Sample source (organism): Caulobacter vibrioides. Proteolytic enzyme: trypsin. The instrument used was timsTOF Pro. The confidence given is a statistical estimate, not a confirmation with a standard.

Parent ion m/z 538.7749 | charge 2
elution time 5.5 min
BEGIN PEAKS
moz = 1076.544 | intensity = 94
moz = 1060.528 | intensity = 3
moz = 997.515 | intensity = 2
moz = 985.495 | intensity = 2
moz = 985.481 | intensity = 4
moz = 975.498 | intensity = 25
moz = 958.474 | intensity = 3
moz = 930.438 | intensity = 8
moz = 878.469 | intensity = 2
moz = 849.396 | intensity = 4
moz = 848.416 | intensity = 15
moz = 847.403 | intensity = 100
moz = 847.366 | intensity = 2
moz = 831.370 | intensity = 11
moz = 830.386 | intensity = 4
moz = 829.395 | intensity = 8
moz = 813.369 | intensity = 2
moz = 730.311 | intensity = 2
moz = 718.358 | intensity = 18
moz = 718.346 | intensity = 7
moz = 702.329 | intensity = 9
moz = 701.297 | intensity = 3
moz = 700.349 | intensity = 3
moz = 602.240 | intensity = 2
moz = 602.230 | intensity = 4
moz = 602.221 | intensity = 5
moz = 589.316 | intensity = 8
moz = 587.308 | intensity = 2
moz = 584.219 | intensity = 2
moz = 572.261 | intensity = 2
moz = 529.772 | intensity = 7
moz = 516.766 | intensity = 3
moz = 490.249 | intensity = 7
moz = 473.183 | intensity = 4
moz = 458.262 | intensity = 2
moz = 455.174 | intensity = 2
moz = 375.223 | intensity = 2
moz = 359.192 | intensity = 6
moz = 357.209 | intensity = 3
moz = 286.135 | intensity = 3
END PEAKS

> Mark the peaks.
375.22 y3 +EVK, 490.25 y4 +D, 589.32 y5 +V, 718.36 y6 +E, 847.40 y7 +E, 975.50 y8 +K, 359.19 b3 +TKE, 587.31 b5 +EV, 702.33 b6 +D, 831.37 b7 +E, 930.44 b8 +V, 357.21 y3-H2O, 700.35 y6-H2O, 829.40 y7-H2O, 958.47 y8-NH3, 813.37 b7-H2O, 529.77 parent-H2O²⁺, 1076.54 parent, 473.18 EEVD internal

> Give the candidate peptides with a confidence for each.
TKEEVDEVK - 0.99

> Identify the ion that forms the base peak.
The signal at m/z 847.403 is annotated y7: the last 7 residues (EEVDEVK), charge 1+.

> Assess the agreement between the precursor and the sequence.
Error in ppm: -4.2 (calculated m/z 538.7771).

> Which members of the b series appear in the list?
b3, b5, b6, b7 and b8.